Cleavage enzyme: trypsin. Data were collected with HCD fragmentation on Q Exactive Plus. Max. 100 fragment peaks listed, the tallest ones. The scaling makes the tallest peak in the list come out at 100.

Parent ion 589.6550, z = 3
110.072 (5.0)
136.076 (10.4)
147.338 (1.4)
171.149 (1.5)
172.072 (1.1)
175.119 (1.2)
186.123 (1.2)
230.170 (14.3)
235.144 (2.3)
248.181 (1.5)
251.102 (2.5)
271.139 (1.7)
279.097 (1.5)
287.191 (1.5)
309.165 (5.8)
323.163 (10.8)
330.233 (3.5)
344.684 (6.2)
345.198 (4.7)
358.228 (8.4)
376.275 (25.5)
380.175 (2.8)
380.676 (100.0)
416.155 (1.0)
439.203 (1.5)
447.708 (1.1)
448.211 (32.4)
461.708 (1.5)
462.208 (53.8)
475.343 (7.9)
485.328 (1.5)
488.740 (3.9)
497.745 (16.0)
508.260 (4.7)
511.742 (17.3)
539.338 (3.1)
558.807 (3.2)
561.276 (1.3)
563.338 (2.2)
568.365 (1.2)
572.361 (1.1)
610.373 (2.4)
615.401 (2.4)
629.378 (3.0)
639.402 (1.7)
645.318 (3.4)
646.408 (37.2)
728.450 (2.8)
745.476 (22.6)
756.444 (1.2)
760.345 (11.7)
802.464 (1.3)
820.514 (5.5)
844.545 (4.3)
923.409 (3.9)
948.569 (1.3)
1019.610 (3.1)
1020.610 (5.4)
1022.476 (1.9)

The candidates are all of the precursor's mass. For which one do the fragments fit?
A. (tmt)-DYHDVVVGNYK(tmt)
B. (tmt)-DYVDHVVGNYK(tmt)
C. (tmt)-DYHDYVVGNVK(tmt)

C, i.e. (tmt)-DYHDYVVGNVK(tmt). Counting the matched b and y ions gives 8 for A, 4 for B and 16 for C.

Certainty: 0.99
Peak assignments: 110.072 immonium H, 136.076 immonium Y, 172.072 internal GN, 230.170 tag ion, 251.102 internal DY-CO, 271.139 internal VGN, 279.097 internal DY, 323.163 b3^2+, 345.198 b1, 376.275 y1, 380.676 b4^2+, 416.155 internal YHD, 462.208 b5^2+, 475.343 y2, 508.260 b2, 511.742 b6^2+, 561.276 b7^2+, 572.361 y3-NH3, 629.378 y4-NH3, 645.318 b3, 646.408 y4, 728.450 y5-NH3, 745.476 y5, 760.345 b4, 844.545 y6, 923.409 b5, 1022.476 b6